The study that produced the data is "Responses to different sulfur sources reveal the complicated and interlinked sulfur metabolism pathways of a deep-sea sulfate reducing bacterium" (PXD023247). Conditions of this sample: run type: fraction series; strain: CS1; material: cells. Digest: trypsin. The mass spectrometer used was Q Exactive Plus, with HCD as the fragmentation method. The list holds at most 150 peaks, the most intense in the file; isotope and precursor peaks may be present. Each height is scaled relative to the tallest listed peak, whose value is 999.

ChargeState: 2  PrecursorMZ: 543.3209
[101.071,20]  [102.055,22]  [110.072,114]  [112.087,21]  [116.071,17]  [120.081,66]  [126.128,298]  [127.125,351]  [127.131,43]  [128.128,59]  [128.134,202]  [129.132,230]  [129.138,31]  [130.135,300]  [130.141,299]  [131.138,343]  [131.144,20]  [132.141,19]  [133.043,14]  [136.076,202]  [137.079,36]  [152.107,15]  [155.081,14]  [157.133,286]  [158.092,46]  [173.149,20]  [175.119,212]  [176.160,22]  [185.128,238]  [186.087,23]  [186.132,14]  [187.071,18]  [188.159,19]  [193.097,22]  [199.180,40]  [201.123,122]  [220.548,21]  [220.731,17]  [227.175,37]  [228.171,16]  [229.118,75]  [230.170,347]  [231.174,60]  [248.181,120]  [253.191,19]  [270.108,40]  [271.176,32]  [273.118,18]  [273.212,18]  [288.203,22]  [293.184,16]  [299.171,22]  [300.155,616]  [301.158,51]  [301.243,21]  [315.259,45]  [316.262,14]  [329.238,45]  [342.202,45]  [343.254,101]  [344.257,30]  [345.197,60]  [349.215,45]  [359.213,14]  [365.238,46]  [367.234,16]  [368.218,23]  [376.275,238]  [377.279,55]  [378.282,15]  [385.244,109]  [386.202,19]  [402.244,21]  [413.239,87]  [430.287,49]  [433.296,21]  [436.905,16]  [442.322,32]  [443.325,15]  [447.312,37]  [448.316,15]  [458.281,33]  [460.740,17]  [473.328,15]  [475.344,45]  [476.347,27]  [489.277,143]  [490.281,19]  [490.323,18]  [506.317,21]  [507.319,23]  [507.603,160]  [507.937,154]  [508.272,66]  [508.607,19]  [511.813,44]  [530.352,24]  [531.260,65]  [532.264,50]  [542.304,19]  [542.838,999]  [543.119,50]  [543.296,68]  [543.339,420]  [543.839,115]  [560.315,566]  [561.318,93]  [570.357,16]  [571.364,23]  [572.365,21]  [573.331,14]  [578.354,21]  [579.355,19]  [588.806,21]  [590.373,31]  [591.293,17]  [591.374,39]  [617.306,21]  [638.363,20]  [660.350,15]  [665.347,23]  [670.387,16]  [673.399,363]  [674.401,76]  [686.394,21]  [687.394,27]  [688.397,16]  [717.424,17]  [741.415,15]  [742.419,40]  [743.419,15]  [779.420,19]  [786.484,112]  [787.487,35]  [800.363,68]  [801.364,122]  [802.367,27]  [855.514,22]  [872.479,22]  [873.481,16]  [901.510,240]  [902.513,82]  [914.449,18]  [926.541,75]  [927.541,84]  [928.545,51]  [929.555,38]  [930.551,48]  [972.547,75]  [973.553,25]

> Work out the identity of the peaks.
175.12 -> y1, 288.20 -> y2, 402.24 -> y3, 489.28 -> y4, 560.32 -> y5, 673.40 -> y6, 786.48 -> y7, 901.51 -> y8, 972.55 -> y9, 185.13 -> b2, 300.16 -> b3, 413.24 -> b4, 158.09 -> y1-NH3, 271.18 -> y2-NH3, 157.13 -> a2, 385.24 -> a4, 187.07 -> internal AD, 199.18 -> internal LI-CO, 201.12 -> internal DL-CO, 227.18 -> internal LI, 229.12 -> internal DL, 273.12 -> internal ASN, 342.20 -> internal DLI, 386.20 -> internal IASN, 112.09 -> imm. R-NH3, 126.13 -> reporter, 127.13 -> reporter, 127.13 -> reporter, 128.13 -> reporter, 128.13 -> reporter, 129.13 -> reporter, 129.14 -> reporter, 130.14 -> reporter, 130.14 -> reporter, 131.14 -> reporter, 131.14 -> reporter, 132.14 -> reporter isotope, 186.13 -> b2 isotope, 301.16 -> b3 isotope, 490.28 -> y4 isotope, 561.32 -> y5 isotope, 674.40 -> y6 isotope, 787.49 -> y7 isotope, 902.51 -> y8 isotope, 973.55 -> y9 isotope

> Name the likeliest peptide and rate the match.
LADLIASNLR
Estimated probability: 99%

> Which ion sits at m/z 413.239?
It is b4 at m/z 413.239: the first 4 residues (LADL), charge 1+.

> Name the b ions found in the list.
b2, b3 and b4.

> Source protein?
Lon protease (lon, A0A6P1ZFG2), residues 196 to 205.